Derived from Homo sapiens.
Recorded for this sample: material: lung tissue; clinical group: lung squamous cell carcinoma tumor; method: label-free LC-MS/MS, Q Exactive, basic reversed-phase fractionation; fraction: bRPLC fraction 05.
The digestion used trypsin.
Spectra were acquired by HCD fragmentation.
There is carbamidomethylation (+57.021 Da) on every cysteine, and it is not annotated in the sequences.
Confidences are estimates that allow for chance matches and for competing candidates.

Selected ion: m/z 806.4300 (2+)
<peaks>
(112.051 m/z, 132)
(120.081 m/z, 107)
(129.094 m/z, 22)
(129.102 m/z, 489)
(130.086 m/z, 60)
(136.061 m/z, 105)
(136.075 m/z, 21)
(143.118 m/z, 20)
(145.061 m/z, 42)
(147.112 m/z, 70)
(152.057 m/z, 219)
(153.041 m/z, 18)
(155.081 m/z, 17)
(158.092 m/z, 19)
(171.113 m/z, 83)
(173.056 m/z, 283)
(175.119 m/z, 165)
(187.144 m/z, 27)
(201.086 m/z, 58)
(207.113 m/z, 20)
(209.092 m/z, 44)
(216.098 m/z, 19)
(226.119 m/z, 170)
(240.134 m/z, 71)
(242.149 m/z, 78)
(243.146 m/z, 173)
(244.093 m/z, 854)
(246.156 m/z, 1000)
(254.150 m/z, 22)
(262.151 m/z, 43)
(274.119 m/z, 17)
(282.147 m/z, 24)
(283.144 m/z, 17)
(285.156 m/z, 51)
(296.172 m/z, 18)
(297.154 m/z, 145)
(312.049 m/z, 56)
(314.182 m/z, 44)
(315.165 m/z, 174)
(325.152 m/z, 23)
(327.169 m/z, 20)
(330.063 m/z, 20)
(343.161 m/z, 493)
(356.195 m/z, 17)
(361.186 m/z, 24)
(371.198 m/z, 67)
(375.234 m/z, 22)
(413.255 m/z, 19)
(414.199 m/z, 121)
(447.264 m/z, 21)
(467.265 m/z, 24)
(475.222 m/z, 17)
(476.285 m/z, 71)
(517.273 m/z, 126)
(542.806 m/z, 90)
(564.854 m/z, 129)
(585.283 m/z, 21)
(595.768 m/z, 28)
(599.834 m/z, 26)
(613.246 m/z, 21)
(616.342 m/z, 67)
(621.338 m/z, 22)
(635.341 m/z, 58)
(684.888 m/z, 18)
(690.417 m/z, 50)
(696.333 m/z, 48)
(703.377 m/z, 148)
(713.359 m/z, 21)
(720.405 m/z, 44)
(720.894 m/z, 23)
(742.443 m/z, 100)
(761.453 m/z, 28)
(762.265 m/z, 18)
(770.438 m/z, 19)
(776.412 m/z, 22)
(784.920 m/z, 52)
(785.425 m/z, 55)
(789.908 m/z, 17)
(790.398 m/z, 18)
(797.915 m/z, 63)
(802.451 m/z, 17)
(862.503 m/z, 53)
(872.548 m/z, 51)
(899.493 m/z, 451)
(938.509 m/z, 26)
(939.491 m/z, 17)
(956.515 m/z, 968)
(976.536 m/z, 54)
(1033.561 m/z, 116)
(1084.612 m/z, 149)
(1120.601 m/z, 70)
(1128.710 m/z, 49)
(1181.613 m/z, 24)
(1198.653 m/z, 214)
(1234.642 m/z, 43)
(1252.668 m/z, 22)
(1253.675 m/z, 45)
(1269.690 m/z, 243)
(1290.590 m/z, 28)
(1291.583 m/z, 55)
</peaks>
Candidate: [+43.0058]-EAVANKGPVSVGVDAR, 0.99
Elemental formula: C67H114N22O24 | Share of listed intensity explained: 65% | Bond coverage: 13 of 15 | Protein: Cathepsin S (CTSS, P25774)
Labelled peaks:
143.12  internal AV-CO
145.06  a1
155.08  internal GP
158.09  y1-NH3
171.11  internal AV
173.06  b1
175.12  y1
216.10  a2
242.15  internal AVA
243.15  internal NK
244.09  b2
246.16  y2
254.15  internal GPV
285.16  internal VAN
314.18  internal ANK
315.17  a3
325.15  b3-H2O
343.16  b3
356.20  internal AVAN
361.19  y3
414.20  b4
517.27  y5
542.81  y11^2
599.83  y12^2
616.34  y6
684.89  y14^2
696.33  b7-NH3
703.38  y7
713.36  b7
720.41  y15^2
797.92  parent-NH3^2
899.49  y9
938.51  y10-H2O
939.49  y10-NH3
956.52  y10
1084.61  y11
1198.65  y12
1234.64  b13-NH3
1252.67  y13-NH3
1269.69  y13